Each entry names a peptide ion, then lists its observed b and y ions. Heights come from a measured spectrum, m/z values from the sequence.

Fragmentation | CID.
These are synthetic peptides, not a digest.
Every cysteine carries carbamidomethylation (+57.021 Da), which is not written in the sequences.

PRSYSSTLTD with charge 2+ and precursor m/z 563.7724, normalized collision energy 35
892.452  1.00 (b8)
497.254  0.94 (b9(2+))
235.092  0.49 (y2)
779.368  0.22 (b7)
446.730  0.19 (b8(2+))
536.256  0.13 (y5)
591.289  0.09 (b5)
678.321  0.09 (b6)
504.257  0.08 (b4)
873.384  0.07 (y8)
348.177  0.06 (y3)
254.161  0.05 (b2)
449.224  0.05 (y4)
390.188  0.03 (b7(2+))
623.288  0.03 (y6)
515.246  0.02 (y9(2+))
993.500  0.02 (b9)
296.148  0.01 (b5(2+))

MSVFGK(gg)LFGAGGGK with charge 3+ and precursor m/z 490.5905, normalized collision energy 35
446.236  1.00 (y6)
669.862  0.47 (y13(2+))
593.304  0.44 (y7)
626.346  0.43 (y12(2+))
576.812  0.38 (y11(2+))
503.277  0.23 (y10(2+))
512.768  0.16 (b8(2+))
474.767  0.15 (y9(2+))
318.148  0.14 (b3)
297.156  0.11 (y7(2+))
706.388  0.11 (y8)
389.214  0.10 (y5)
439.234  0.10 (b7(2+))
219.080  0.09 (b2)
465.217  0.09 (b4)
353.698  0.06 (y8(2+))
877.460  0.06 (b7)
764.376  0.05 (b6)
261.156  0.04 (y3)
382.692  0.02 (b6(2+))
541.279  0.02 (b9(2+))
522.238  0.01 (b5)
633.819  0.01 (b12(2+))

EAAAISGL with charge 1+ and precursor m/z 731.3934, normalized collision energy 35
456.245  1.00 (b5)
600.299  0.48 (b7)
543.277  0.47 (b6)
343.161  0.28 (b4)
389.239  0.22 (y4)
460.277  0.14 (y5)
531.314  0.13 (y6)
272.124  0.07 (b3)
276.155  0.03 (y3)

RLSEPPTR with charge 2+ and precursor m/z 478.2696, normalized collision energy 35
470.272  1.00 (y4)
486.267  0.56 (b4)
400.219  0.10 (y7(2+))
781.420  0.10 (b7)
799.431  0.10 (y7)
175.119  0.08 (y1)
357.224  0.07 (b3)
583.320  0.06 (b5)
686.347  0.05 (y6)
270.192  0.02 (b2)
340.690  0.02 (b6(2+))
391.214  0.02 (b7(2+))
599.315  0.02 (y5)
292.164  0.01 (b5(2+))

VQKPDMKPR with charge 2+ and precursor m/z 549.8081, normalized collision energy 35
743.387  1.00 (y6)
531.307  0.75 (y4)
436.245  0.41 (y7(2+))
871.482  0.28 (y7)
414.226  0.19 (b7(2+))
228.134  0.15 (b2)
568.309  0.14 (b5)
453.282  0.11 (b4)
272.172  0.10 (y2)
372.197  0.08 (y6(2+))
699.349  0.04 (b6)
227.145  0.03 (b4(2+))
350.178  0.03 (b6(2+))
500.274  0.03 (y8(2+))
827.444  0.03 (b7)
175.119  0.02 (y1)
284.658  0.02 (b5(2+))
323.671  0.02 (y5(2+))
266.157  0.01 (y4(2+))
356.229  0.01 (b3)

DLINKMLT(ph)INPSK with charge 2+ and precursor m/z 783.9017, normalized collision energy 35
726.388  1.00 (y12(2+))
445.241  0.61 (y4)
558.325  0.45 (y5)
331.198  0.39 (y3)
828.465  0.29 (b7)
983.463  0.26 (y8)
739.339  0.25 (y6)
715.381  0.19 (b6)
669.846  0.16 (y11(2+))
613.304  0.10 (y10(2+))
1122.563  0.10 (b9)
1225.601  0.10 (y10)
1236.606  0.09 (b10)
710.849  0.08 (b12(2+))
1111.558  0.08 (y9)
342.202  0.07 (b3)
584.340  0.07 (b5)
852.423  0.07 (y7)
456.245  0.05 (b4)
556.283  0.05 (y9(2+))
229.118  0.04 (b2)
618.807  0.04 (b10(2+))
358.194  0.03 (b6(2+))
234.145  0.02 (y2)
667.333  0.02 (b11(2+))
1338.685  0.02 (y11)
1420.691  0.02 (b12)

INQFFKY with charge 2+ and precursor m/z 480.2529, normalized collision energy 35
778.425  1.00 (b6)
457.245  0.72 (y3)
182.081  0.71 (y1)
732.372  0.65 (y5)
604.313  0.44 (y4)
310.176  0.38 (y2)
389.716  0.38 (b6(2+))
650.330  0.38 (b5)
228.134  0.29 (b2)
846.414  0.26 (y6)
356.193  0.21 (b3)
503.261  0.18 (b4)
423.711  0.15 (y6(2+))
366.689  0.12 (y5(2+))

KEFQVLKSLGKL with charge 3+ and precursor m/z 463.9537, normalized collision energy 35
629.880  1.00 (b11(2+))
631.379  0.79 (y11(2+))
632.340  0.63 (b5)
566.858  0.37 (y10(2+))
517.334  0.27 (y5)
745.424  0.16 (b6)
645.429  0.15 (y6)
565.832  0.10 (b10(2+))
317.218  0.07 (y3)
533.272  0.07 (b4)
323.218  0.06 (y6(2+))
430.302  0.06 (y4)
405.213  0.04 (b3)
480.779  0.04 (b8(2+))
537.321  0.04 (b9(2+))
260.197  0.03 (y2)
429.295  0.03 (y8(2+))
758.513  0.03 (y7)
857.582  0.03 (y8)
873.519  0.03 (b7)
132.102  0.01 (y1)
493.324  0.01 (y9(2+))

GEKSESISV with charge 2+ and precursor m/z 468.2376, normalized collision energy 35
731.357  1.00 (b7)
205.118  0.59 (y2)
818.389  0.42 (b8)
409.698  0.35 (b8(2+))
749.404  0.21 (y7)
531.241  0.18 (b5)
187.071  0.13 (b2)
405.234  0.12 (y4)
621.309  0.08 (y6)
618.273  0.07 (b6)
439.727  0.06 (y8(2+))
318.202  0.05 (y3)
201.603  0.03 (b4(2+))
315.166  0.03 (b3)
375.206  0.03 (y7(2+))
366.182  0.02 (b7(2+))
402.198  0.02 (b4)
534.277  0.02 (y5)